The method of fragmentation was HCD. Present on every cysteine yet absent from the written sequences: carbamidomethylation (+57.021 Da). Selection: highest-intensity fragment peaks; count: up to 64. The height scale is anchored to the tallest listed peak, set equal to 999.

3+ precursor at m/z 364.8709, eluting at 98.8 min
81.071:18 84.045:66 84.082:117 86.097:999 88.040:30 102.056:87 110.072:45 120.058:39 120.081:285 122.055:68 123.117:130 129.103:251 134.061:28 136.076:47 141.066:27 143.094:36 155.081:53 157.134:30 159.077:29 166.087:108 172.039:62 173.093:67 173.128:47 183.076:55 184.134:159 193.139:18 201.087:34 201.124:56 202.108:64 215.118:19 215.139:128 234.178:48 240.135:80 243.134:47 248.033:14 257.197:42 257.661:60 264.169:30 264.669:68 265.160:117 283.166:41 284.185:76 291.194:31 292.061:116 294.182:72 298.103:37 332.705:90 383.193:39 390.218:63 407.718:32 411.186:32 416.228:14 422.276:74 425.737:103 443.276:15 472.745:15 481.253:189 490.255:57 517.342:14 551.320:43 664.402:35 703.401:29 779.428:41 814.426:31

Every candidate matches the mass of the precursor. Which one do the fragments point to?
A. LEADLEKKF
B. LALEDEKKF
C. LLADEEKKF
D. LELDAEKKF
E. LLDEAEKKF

The answer is A, LEADLEKKF. Series b and y, matched ions: 11 for A, 5 for B, 5 for C, 7 for D and 5 for E.

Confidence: 0.99
Explained peaks: 84.045 (imm E-H2O); 84.082 (imm K-NH3); 86.097 (imm L/I); 88.040 (imm D); 102.056 (imm E); 120.081 (imm F); 166.087 (y1); 173.093 (internal EA-CO); 183.076 (internal EA-H2O); 201.087 (internal EA); 215.139 (a2); 243.134 (b2); 257.197 (internal KK); 294.182 (y2); 332.705 (y5^2); 390.218 (y6^2); 411.186 (b4-H2O); 422.276 (y3); 425.737 (y7^2); 481.253 (y8-H2O^2); 490.255 (y8^2); 551.320 (y4); 664.402 (y5); 779.428 (y6)